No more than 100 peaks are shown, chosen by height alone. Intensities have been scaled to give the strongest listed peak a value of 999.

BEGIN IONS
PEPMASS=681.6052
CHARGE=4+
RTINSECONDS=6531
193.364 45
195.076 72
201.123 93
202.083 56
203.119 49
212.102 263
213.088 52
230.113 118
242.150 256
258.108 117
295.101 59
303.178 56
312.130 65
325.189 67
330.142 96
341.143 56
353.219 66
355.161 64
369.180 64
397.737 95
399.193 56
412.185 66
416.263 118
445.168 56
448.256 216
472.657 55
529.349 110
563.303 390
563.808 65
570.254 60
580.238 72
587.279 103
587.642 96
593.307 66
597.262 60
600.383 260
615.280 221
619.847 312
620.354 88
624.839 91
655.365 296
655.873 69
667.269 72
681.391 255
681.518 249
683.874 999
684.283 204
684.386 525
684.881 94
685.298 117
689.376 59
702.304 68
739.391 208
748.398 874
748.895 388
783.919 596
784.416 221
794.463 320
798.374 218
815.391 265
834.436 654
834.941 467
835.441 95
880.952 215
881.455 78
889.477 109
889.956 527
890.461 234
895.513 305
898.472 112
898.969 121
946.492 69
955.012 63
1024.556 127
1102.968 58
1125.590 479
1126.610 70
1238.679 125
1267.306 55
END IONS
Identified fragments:
y2 303.178
y3 416.263
y4 529.349
y5 600.383
y6 794.463
y6++ 397.737
y7 895.513
y7++ 448.256
y8 1024.556
y9 1125.590
y9++ 563.303
y10 1238.679
y10++ 619.847
y11++ 655.365
y12++ 683.874
y13++ 748.398
y14++ 783.919
y15++ 834.436
y16++ 898.472
y17++ 955.012
b2 202.083
b3 330.142
b4 445.168
b6 615.280
b7 702.304
b8 815.391
y13-H2O++ 739.391
y16-H2O++ 889.477
y16-NH3++ 889.956
y17-NH3++ 946.492
b3-H2O 312.130
b6-H2O 597.262
b8-NH3 798.374
a6 587.279
int(IS) 201.123
int(QT-H2O) 212.102
int(QT) 230.113
int(IQ) 242.150
int(AEG) 258.108
y9++ isotope 563.808
y10++ isotope 620.354
y13++ isotope 748.895
y14++ isotope 784.416
y15++ isotope 834.941
y15++ 2nd isotope 835.441
y16-NH3++ isotope 890.461
y16++ isotope 898.969
What it could be:
1. NSQDGISLIQTAEGALTETH[+57.0215]AILQR [90%]
PTMs: carbamidomethylation on H20; Chemical formula: C114H191N35O42; Precursor error: +1.1 ppm; Share of listed intensity explained: 77%; Bonds covered: 21 of 24; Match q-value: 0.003; Organism: Bacillus subtilis; Neutral mass: 2722.392 Da

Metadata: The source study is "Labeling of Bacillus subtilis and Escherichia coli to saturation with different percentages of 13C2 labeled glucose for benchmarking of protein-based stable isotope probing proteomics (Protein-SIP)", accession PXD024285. The study covers Escherichia coli and Bacillus subtilis subsp. subtilis 6051-HGW. Sample details: strain: ATCC 6051; material: cells; medium: Bacillus minimal medium with glucose; treatment: glucose-2-13C labeling; dose: 0% 13C2 glucose (natural abundance). Protein digestion was performed with trypsin. The spectra come from Q Exactive Plus, and fragmentation was by HCD.